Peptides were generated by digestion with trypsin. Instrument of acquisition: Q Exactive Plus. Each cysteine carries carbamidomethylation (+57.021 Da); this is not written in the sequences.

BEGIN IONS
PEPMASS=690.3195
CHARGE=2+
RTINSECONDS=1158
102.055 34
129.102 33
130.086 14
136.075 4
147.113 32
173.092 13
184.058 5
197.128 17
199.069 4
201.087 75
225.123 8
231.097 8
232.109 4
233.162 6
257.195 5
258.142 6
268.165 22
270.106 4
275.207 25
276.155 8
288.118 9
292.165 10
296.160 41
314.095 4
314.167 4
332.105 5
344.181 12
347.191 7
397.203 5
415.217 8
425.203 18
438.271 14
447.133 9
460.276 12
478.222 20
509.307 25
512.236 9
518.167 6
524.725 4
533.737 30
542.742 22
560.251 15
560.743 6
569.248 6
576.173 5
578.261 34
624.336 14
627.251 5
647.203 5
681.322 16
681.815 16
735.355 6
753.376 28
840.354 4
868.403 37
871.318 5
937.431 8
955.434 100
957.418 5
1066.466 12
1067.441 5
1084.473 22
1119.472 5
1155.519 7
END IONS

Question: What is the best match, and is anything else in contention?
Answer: (-17.03)-QLAESDEDAYKK
Probability: 99%

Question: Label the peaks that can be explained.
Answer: 147.113: y1 | 275.207: y2 | 438.271: y3 | 509.307: y4 | 624.336: y5 | 753.376: y6 | 868.403: y7 | 955.434: y8 | 478.222: y8 2+ | 1084.473: y9 | 542.742: y9 2+ | 1155.519: y10 | 578.261: y10 2+ | 225.123: b2 | 296.160: b3 | 425.203: b4 | 512.236: b5 | 129.102: y1-H2O | 130.086: y1-NH3 | 257.195: y2-H2O | 937.431: y8-H2O | 1066.466: y9-H2O | 533.737: y9-H2O 2+ | 197.128: a2 | 268.165: a3 | 173.092: int(AE-CO) | 201.087: int(AE) | 270.106: int(AES-H2O) | 288.118: int(AES) | 292.165: int(YK) | 447.133: int(SDED) | 102.055: imm E | 136.075: imm Y

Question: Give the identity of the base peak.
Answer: That's y8 at m/z 955.434, in other words the last 8 residues (SDEDAYKK), charge 1+.

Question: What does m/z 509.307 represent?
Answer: m/z 509.307: y4, the last 4 residues (AYKK), charge 1+.